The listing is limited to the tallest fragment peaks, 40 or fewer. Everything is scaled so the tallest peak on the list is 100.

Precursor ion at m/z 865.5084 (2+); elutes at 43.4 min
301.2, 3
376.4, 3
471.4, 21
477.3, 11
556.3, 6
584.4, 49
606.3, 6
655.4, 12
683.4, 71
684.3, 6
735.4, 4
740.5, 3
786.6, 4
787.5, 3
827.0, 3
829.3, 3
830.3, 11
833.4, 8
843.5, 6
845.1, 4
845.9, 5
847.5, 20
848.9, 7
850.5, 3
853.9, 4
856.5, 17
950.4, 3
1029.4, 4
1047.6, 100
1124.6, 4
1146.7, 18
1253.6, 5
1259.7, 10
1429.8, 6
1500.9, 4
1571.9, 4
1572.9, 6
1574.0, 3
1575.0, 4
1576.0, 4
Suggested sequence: [+229.1629]-AK[+42.0106]LVPSQEETK[+229.1629] - confident
Precursor error: -0.3 ppm; Share of listed intensity explained: 77%; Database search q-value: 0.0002; Protein: Nuclear autoantigenic sperm protein (NASP, P49321); Location: 416-426; Taxon: Homo sapiens; Precursor neutral mass: 1729.002 Da; Order not fixed by the main ion series: S6-Q7
Interpreted peaks: 301.2 -> b1 | 376.4 -> y1 | 471.4 -> b2 | 477.3 -> y2 | 556.3 -> a3 | 584.4 -> b3 | 606.3 -> y3 | 655.4 -> a4 | 683.4 -> b4 | 684.3 -> b4 M+1 | 735.4 -> y4 | 850.5 -> b6-NH3 | 856.5 -> precursor-H2O^2+ | 950.4 -> y6 | 1029.4 -> y7-H2O | 1047.6 -> y7 | 1124.6 -> b8 | 1146.7 -> y8 | 1253.6 -> b9 | 1259.7 -> y9 | 1429.8 -> y10

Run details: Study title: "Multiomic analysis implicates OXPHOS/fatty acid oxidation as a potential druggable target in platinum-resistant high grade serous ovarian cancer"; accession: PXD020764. Sampled organism(s): Homo sapiens. Sample conditions: material: cells; health: high grade serous ovarian cancer; extract: acetyl-lysine peptide enrichment (acetylome); multiplexed conditions: cell line pairs (platinum-sensitive and resistant), carboplatin 8 h, 24 h or vehicle, plus bridge channel. Proteins were proteolysed with trypsin. How were the spectra acquired? On Orbitrap Fusion, using CID. Fragments were measured at unit resolution, so match them within 0.5 m/z.